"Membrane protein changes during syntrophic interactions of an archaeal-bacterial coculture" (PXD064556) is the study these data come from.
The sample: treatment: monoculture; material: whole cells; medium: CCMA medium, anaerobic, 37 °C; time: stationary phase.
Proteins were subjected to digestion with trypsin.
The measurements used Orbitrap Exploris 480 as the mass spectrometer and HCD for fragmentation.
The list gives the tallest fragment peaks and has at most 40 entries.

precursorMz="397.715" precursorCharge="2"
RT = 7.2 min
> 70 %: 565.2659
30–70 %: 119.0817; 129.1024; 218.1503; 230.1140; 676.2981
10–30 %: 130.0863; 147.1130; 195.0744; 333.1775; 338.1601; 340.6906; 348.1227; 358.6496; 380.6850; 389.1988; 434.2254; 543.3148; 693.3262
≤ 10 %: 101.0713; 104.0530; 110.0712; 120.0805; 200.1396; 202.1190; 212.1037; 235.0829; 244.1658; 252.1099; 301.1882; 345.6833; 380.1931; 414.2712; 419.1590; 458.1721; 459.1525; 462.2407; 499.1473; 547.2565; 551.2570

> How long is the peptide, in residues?
Its length is 7 residues.

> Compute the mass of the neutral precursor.
Mass (neutral) 793.415 Da, computed as (m/z − 1.00728) × 2.

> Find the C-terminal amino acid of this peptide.
Lysine (K)

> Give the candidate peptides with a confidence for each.
NHEIGPK 99%

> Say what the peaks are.
110.0712 = imm(H), 129.1024 = y1-H2O, 130.0863 = y1-NH3, 147.1130 = y1, 235.0829 = b2-NH3, 244.1658 = y2, 252.1099 = b2, 301.1882 = y3, 340.6906 = y6(2+), 389.1988 = parent-NH3(2+), 414.2712 = y4, 543.3148 = y5, 551.2570 = b5